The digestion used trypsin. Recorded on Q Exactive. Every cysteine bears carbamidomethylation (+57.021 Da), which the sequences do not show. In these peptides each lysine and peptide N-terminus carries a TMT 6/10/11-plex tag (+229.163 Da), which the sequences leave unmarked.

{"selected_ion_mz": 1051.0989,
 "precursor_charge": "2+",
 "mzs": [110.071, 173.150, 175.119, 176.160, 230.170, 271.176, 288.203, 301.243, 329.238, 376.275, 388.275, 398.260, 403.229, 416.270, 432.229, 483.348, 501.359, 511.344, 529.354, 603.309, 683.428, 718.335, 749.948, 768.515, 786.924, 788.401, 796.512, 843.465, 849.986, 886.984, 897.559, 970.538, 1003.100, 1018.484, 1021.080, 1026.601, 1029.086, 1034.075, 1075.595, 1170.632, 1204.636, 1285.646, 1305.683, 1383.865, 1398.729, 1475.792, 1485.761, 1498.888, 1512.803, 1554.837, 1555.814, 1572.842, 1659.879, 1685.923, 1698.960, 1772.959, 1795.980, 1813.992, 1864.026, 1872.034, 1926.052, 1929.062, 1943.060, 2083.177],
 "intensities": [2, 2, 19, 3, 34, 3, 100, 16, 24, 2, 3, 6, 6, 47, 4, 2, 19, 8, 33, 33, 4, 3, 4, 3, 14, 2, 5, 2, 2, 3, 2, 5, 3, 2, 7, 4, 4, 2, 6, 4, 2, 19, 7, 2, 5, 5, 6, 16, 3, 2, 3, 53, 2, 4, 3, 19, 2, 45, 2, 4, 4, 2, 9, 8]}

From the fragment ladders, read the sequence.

The precursor is at m/z 1051.0989, its charge is 2+, and its neutral mass is 2100.183 Da.

The y ladder begins at 19.018 (water plus a proton) and is read from the C-terminus:
y1 175.119: +156.101 = R
y2 288.203: +113.084 = L/I
y3 403.229: +115.026 = D
y5 603.309: +200.080 = perhaps A + E (order unknown)
y6 718.335: +115.026 = D
y7 1075.595: +357.260 = K(+229.16)
y8 1204.636: +129.041 = E
y9 1305.683: +101.047 = T
y11 1475.792: +170.109 = perhaps A + V, or G + L/I (order unknown)
y12 1572.842: +97.050 = P
y13 1685.923: +113.081 = L/I
y14 1772.959: +87.036 = S
Gap from the last y ion to MH+: 328.23 = V with the terminal +229.16

With a proton (1.007) as the starting point, the b ladder from the N-terminus reads:
b1 329.238: +328.231 = V with the terminal +229.16
b2 416.270: +87.032 = S
b3 529.354: +113.084 = L/I
b5 683.428: +154.074 = perhaps G + P (order unknown)
b6 796.512: +113.084 = L/I
b7 897.559: +101.047 = T
b8 1026.601: +129.042 = E
b9 1383.865: +357.264 = K(+229.16)
b10 1498.888: +115.023 = D
b12 1698.960: +200.072 = perhaps A + E (order unknown)
b13 1813.992: +115.032 = D
Remaining mass between the last b ion and MH+ - H2O: 269.19 = perhaps L/I + R (order unknown)

Joining the ladders at b 683.428 and y 1475.792: 57.02 = G

That gives VSLPGLTEKD(200.072 Da)DLR; these steps do not settle the rest. L is written for L/I.

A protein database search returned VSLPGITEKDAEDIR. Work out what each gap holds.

200.072: AE, 200.080 by calculation
Peptide mass: 2100.183 Da (calculated).

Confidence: 0.99
Matched peaks: {"175.119": "y1", "230.170": "whole tag", "271.176": "y2-NH3", "288.203": "y2", "301.243": "a1", "329.238": "b1", "388.275": "a2", "398.260": "b2-H2O", "403.229": "y3", "416.270": "b2", "501.359": "a3", "511.344": "b3-H2O", "529.354": "b3", "603.309": "y5", "683.428": "b5", "718.335": "y6", "749.948": "b10++", "768.515": "a6", "786.924": "y12++", "796.512": "b6", "843.465": "y13++", "849.986": "b12++", "886.984": "y14++", "897.559": "b7", "1026.601": "b8", "1075.595": "y7", "1204.636": "y8", "1305.683": "y9", "1383.865": "b9", "1475.792": "y11", "1498.888": "b10", "1554.837": "y12-H2O", "1555.814": "y12-NH3", "1572.842": "y12", "1685.923": "y13", "1698.960": "b12", "1772.959": "y14", "1795.980": "b13-H2O", "1813.992": "b13"}